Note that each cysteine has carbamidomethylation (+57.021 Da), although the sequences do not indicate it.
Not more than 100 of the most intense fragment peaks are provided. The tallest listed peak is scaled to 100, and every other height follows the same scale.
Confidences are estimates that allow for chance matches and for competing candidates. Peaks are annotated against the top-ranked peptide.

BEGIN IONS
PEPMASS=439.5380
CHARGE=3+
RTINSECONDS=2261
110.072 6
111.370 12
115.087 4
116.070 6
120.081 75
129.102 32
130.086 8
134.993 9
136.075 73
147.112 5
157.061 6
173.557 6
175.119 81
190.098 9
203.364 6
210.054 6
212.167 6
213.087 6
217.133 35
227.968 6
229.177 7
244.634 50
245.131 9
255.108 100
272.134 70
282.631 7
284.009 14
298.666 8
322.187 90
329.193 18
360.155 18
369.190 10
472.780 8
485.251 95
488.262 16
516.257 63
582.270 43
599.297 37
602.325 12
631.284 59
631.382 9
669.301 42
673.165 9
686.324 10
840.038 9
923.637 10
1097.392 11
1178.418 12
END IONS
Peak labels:
y_1	175.119
y_2	322.187
y_3	485.251
y_4	599.297
y_5	686.324
b_2	272.134
b_3	369.190
b_4	516.257
b_5	631.284
y_4-NH3	582.270
y_5-NH3	669.301
b_2-NH3	255.108
a_4	488.262
internal PFD	360.155
immonium F	120.081
immonium Y	136.075
Proposed sequence: DRPFDSNYFR
How sure: 0.99
Competing matches: -
PTMs: none; Calculated mass: 1315.5945 Da; Precursor mass error: -1.8 ppm; Protein: Inactive peptidyl-prolyl cis-trans isomerase FKBP6 (FKBP6, O75344); Location: 69-78; Species: Homo sapiens

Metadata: Origin (species): Homo sapiens. Fragmented using HCD.